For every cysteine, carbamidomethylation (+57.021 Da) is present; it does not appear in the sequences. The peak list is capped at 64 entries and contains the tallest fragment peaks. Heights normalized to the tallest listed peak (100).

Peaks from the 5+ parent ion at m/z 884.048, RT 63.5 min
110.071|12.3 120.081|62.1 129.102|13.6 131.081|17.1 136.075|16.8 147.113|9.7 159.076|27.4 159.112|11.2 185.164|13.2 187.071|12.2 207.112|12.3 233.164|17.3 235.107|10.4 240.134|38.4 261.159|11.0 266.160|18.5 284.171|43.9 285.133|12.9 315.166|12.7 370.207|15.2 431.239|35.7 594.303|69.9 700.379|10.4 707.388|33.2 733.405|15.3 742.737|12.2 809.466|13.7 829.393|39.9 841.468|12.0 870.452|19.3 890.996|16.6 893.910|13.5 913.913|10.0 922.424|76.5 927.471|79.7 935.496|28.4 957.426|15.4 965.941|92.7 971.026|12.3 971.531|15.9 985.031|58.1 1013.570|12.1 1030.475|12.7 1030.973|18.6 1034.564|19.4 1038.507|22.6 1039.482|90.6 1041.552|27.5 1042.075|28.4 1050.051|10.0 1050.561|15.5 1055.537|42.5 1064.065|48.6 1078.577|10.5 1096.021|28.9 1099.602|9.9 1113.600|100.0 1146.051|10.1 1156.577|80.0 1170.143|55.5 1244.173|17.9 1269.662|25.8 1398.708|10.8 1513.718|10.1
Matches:
#1 ASVGMYLISKYIRKNTDSVVIFSGEGSDELTQGYIYFHK (prob. 99%)
Elemental formula: C201H307N49O61S
Calculated monoisotopic mass: 4415.2148 Da
Matched intensity: 81%
Backbone bonds with an ion: 23 of 38
Source protein: Asparagine synthetase [glutamine-hydrolyzing] (ASNS, P08243)
Residues: 341-379
Organism: Homo sapiens
Order taken from the database: A1-S2, V3-G4, M5-K10, Y11-D17, S18-V19, G26-S27
Peak identities: b20++ at 1113.600, y17++ at 965.941, y18++ at 1039.482, y9 at 1156.577, y7 at 927.471, y16++ at 922.424, y4 at 594.303, immonium F at 120.081, b21++ at 1170.143, b19++ at 1064.065, y2 at 284.171, y8 at 1055.537, y14++ at 829.393, b3-H2O at 240.134, y3 at 431.239, y5 at 707.388, y19++ at 1096.021, b2 at 159.076, y10 at 1269.662, y8-NH3 at 1038.507, y6 at 870.452, y18-NH3++ at 1030.973, y2-H2O at 266.160, internal IF-CO at 233.164, a2 at 131.081, immonium Y at 136.075, b17++ M+1 at 971.531, b10 at 1050.561, y17-NH3++ at 957.426, y1-H2O at 129.102, y15++ at 893.910, internal FH at 285.133, y18-H2O++ at 1030.475, b4 at 315.166, internal FS-CO at 207.112, immonium H at 110.071, b17++ at 971.026, internal GE at 187.071, b20+++ at 742.737, internal IF at 261.159, y11 at 1398.708, internal FS at 235.107, y12 at 1513.718, y16-NH3++ at 913.913, y1 at 147.113

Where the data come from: Organism: Homo sapiens. The proteins were cleaved with trypsin. Which fragmentation method? HCD.